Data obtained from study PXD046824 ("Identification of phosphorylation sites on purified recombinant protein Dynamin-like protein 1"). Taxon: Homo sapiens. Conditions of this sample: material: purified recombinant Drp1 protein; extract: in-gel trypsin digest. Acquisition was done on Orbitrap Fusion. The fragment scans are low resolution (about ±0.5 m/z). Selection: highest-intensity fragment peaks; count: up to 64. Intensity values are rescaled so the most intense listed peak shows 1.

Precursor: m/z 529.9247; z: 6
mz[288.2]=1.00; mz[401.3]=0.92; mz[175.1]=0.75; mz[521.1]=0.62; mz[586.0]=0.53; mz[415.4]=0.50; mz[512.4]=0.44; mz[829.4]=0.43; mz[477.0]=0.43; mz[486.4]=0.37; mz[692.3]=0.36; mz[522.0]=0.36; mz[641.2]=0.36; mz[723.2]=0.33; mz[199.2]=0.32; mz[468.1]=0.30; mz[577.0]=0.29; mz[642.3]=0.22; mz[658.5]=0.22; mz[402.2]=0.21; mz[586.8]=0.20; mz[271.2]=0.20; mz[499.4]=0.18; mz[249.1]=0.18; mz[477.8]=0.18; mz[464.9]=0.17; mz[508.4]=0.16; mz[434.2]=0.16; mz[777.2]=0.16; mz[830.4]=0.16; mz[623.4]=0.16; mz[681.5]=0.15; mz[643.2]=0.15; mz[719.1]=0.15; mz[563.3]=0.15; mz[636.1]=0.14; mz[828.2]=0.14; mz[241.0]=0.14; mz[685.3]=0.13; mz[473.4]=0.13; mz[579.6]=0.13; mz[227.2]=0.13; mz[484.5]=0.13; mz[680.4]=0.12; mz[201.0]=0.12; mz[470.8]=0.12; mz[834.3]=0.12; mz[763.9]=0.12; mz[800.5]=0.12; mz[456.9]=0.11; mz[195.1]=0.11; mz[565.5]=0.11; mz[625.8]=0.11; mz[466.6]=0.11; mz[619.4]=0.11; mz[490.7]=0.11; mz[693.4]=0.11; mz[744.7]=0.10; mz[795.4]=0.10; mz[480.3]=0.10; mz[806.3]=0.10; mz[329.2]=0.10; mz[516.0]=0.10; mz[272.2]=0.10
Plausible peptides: no confident match